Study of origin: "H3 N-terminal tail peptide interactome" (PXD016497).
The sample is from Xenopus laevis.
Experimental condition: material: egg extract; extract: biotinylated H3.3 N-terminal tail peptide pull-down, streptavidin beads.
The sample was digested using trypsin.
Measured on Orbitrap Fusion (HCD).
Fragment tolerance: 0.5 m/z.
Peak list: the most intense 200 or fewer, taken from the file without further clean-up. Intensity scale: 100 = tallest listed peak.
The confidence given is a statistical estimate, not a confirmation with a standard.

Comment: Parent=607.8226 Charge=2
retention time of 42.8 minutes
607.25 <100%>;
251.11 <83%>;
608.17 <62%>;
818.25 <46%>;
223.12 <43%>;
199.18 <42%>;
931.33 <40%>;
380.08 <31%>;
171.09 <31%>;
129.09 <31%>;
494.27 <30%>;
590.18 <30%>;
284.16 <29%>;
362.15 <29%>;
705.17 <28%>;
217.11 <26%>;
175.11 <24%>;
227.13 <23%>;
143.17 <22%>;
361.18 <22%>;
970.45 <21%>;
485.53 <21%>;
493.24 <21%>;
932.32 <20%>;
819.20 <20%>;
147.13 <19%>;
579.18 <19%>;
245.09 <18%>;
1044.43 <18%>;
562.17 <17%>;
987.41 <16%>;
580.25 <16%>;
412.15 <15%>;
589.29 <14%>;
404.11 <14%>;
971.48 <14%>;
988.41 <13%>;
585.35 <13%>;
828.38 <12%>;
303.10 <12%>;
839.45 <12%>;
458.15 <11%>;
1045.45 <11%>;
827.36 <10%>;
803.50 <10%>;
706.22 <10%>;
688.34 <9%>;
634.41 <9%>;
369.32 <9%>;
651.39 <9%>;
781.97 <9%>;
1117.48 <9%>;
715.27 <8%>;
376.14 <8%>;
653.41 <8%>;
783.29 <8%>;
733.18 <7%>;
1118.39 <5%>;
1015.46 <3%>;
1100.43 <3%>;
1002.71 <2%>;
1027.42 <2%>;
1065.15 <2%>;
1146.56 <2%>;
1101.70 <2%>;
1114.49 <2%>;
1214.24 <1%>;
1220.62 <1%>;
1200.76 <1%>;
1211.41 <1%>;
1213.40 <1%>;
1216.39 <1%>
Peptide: AVLILDNDGER
ID confidence: near certain, 99%
Modified residues: none; Elemental formula: C51H87N15O19; Error: +0.3 ppm; Matched intensity: 29%; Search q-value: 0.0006; Observed mass: 1213.631 Da
Fragment assignments:
- y7+, 818.25
- y8+, 931.33
- b2+, 171.09
- y5+, 590.18
- b3+, 284.16
- y6+, 705.17
- y1+, 175.11
- a2+, 143.17
- y3+, 361.18
- y8+ M+1, 932.32
- y7+ M+1, 819.20
- y9+, 1044.43
- y4-H2O+, 458.15
- y9+ M+1, 1045.45
- y6+ M+1, 706.22
- a4+, 369.32
- y9-NH3+, 1027.42